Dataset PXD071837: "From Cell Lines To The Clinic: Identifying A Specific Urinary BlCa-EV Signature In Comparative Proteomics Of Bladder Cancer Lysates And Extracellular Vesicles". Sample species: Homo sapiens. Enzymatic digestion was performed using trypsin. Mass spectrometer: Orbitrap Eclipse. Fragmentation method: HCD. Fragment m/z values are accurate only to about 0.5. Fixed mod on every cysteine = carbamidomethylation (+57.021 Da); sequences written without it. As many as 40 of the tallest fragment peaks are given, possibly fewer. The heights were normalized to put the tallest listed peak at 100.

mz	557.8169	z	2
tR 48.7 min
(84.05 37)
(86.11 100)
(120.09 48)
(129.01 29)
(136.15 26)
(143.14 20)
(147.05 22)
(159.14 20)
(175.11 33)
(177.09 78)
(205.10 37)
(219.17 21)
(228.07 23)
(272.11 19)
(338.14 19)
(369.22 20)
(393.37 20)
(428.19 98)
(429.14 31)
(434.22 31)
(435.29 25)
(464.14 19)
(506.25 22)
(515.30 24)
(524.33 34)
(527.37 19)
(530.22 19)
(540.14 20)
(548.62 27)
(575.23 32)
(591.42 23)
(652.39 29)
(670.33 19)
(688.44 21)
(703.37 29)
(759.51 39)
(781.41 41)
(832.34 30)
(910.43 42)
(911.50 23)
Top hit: LNQALFPPSK
Confidence: very strong
Modifications: none; Chemical formula: C52H83N13O14; Calculated monoisotopic mass: 1113.6182 Da; Precursor error: +0.9 ppm; Explained intensity: 34%; Source protein: Patatin-like phospholipase domain-containing protein 4 (PNPLA4, P41247); Position in protein: 219-228; Residues the ladder does not order: L1-N2, P7-S9
Interpreted peaks: y(1)+ = 147.05, y(4)+ = 428.19, y(5)+ = 575.23, y(6)+ = 688.44, y(7)+ = 759.51, b(2)+ = 228.07, b(5)+ = 540.14, y(1)-H2O+ = 129.01, b(3)-H2O+ = 338.14, b(6)-NH3+ or y(6)-H2O+ = 670.33, parent-H2O++ = 548.62, imm F = 120.09, y(4)+ isotope = 429.14